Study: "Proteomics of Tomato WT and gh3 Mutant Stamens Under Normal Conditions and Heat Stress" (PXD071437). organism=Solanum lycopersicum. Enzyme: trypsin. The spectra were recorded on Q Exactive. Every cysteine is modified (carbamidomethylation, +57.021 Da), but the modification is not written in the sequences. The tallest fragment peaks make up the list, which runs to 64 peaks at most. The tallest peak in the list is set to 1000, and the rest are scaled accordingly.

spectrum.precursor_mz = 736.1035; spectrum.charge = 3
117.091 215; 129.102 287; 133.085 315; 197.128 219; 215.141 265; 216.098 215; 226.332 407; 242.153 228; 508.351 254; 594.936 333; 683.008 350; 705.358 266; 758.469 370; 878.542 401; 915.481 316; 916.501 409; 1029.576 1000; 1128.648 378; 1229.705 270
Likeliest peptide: APLLIIAGEVTGEALATLIVNK
Reliability: 60%
Runners-up: other, probability 40%
Fragment matches:
878.542,b9
1128.648,y11
758.469,y7
129.102,y1-H2O
1229.705,y12
508.351,b5